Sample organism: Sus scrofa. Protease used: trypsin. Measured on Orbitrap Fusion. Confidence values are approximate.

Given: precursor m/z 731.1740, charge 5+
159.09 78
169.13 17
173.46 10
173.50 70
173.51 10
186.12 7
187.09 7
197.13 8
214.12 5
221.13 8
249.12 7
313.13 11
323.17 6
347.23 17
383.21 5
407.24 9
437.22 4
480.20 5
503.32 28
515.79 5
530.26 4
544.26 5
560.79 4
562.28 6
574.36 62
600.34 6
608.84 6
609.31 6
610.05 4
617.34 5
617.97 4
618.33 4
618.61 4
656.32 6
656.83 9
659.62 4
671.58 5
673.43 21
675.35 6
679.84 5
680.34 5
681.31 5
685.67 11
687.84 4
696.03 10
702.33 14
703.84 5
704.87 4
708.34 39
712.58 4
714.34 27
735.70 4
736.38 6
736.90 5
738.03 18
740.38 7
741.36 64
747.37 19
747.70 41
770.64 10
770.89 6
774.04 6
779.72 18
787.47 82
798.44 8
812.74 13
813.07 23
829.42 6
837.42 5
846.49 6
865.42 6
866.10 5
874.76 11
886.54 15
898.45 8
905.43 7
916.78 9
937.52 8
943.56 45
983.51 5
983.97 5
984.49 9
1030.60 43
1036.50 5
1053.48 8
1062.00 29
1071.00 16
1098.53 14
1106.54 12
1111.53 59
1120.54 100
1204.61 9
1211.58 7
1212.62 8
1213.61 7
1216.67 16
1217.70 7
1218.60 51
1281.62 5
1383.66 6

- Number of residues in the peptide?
  It contains 35 residues.

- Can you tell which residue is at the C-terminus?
  K = lysine.

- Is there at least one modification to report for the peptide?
  Yes. On the peptide: carboxymethylation on C8.

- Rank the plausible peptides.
  - LGVHPLSC(cm)HGWILGEHGDSSVPVWSGVNVAGVSLK - 0.99

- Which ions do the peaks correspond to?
  1120.54 b21++
787.47 y8
159.09 Imm-W
574.36 y6
1111.53 b21-H2O++
1218.60 b23++
943.56 y10
1030.60 y11
747.70 b21+++ iso1
1062.00 b20-H2O++
503.32 y5
714.34 b20+++
813.07 b23+++ iso1
673.43 y7
747.37 b21+++
779.72 b22+++
347.23 y3
169.13 int(VP-CO)
1071.00 b20++
1216.67 y12
886.54 y9
812.74 b23+++
874.76 b24+++
407.24 b4
984.49 b9-H2O
197.13 int(VP)
186.12 int(VN-CO)
600.34 y12-NH3++
608.84 y12++
656.32 b18+++
736.38 b13++
829.42 b15++
1383.66 b26++
865.42 b8
680.34 b12++ iso1
383.21 int(PVW)
679.84 b12++
983.97 b18++
214.12 int(VN)
515.79 y11++
437.22 int(LGEH)
530.26 b10++
617.97 b17+++

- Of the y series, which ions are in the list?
  y3, y5, y6, y7, y8, y9, y10, y11 and y12.